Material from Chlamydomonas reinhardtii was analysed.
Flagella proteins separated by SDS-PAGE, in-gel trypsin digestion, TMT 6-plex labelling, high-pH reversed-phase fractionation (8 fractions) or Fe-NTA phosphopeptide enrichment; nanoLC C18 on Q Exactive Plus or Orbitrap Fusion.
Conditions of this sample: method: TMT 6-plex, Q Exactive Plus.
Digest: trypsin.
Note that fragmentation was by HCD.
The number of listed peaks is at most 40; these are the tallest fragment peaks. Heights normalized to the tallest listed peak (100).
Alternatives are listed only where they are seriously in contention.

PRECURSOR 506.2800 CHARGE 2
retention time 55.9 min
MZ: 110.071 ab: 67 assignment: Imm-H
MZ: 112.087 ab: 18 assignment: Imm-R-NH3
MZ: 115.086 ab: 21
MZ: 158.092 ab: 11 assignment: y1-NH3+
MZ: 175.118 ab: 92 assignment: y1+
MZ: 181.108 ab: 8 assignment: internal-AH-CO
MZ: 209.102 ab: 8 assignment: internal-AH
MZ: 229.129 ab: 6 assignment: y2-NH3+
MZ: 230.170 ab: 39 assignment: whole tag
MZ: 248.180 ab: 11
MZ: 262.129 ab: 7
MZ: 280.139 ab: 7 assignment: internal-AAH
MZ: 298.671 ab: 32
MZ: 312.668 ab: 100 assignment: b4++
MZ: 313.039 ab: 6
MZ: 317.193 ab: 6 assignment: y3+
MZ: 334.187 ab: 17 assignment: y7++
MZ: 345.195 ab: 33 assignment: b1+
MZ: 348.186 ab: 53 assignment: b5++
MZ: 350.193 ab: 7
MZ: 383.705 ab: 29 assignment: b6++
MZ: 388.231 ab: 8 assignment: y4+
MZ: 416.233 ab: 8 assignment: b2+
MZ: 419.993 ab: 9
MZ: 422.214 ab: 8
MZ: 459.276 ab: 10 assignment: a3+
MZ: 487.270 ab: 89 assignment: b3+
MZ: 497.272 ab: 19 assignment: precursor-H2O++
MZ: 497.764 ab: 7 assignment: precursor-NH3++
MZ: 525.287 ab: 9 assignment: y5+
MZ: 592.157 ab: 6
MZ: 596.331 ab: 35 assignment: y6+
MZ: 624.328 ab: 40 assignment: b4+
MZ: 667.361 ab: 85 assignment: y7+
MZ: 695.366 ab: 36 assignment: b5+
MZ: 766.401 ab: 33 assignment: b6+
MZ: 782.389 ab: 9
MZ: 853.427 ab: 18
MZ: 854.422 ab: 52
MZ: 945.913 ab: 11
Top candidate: [TMT6plex]-DAAHAAAR - almost certain
PTMs: a TMT 6/10/11-plex tag on the N-terminus | Formula: C39[13C]4H71N14[15N]O13 | Theoretical neutral mass: 1010.5460 Da | Mass error: -0.6 ppm | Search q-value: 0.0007 | From protein: Cilia- and flagella-associated protein 46 (CFAP46, A8ICS9) | Position in protein: 600-607 | Taxon: Chlamydomonas reinhardtii | Neutral mass: 1010.545 Da